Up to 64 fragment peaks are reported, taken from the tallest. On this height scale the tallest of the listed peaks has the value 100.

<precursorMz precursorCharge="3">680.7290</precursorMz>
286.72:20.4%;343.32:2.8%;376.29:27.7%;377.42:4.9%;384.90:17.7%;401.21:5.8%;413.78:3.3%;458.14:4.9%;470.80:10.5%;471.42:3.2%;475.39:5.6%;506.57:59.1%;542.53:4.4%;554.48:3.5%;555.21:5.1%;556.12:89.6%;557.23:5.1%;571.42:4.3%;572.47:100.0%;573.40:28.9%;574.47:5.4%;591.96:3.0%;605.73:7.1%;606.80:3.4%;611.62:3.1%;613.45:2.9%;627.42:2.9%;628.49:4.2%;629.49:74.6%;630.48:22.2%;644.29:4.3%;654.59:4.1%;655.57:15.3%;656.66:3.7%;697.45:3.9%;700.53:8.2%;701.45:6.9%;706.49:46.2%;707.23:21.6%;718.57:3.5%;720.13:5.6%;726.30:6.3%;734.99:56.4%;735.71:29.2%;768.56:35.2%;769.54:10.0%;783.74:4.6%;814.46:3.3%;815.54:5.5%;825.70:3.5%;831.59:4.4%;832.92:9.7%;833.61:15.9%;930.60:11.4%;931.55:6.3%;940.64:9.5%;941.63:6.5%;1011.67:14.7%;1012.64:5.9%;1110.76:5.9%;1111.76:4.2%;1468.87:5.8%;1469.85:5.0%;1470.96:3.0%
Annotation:
y3++: 286.72
b1: 343.32
y1: 376.29
y1 13C: 377.42
b5++: 384.90
b7++: 470.80
y2: 475.39
b8++: 506.57
y3-H2O: 554.48
b9++: 556.12
y3: 572.47
y3 13C: 573.40
b10++: 613.45
y4: 629.49
y4 13C: 630.48
b4: 655.57
b4 13C: 656.66
b12-H2O++: 697.45
y5: 700.53
b12++: 706.49
b13++: 734.99
b5: 768.56
b5 13C: 769.54
b14++: 783.74
y6: 815.54
b6: 825.70
b15++: 832.92
y7: 930.60
y7 13C: 931.55
b7: 940.64
b7 13C: 941.63
b8: 1011.67
b9: 1110.76
b9 13C: 1111.76
b13: 1468.87
b13 13C: 1469.85
Possible identities:
- [+229.1629]-IVNVIGDAVDDAGPVK[+229.1629] | 0.99
Elemental formula: C85[13C]8H156N20[15N]2O28
Calculated monoisotopic mass: 2039.1669 Da
Precursor mass error: -0.8 ppm
Backbone bonds with an ion: 13 of 15
Protein's organism: Pelagomonas calceolata
Neutral mass: 2039.165 Da
Residues the ladder does not order: V2-V4

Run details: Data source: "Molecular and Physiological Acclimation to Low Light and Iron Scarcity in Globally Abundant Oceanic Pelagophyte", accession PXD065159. The sample material stems from Pelagomonas calceolata. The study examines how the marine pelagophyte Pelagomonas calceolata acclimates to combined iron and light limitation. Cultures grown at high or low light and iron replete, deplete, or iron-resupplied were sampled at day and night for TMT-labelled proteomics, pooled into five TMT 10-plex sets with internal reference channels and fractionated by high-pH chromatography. Sample details: strain: CCMP1756; material: cells; medium: Aquil synthetic seawater; mixed conditions: iron replete, deplete and resupply at high and low light, day and night, plus pooled reference; fraction: 9. The peptides come from proteins digested with trypsin. Fragmentation was carried out by CID, with LTQ Orbitrap Velos as the instrument. Fragment m/z values are accurate only to about 0.5.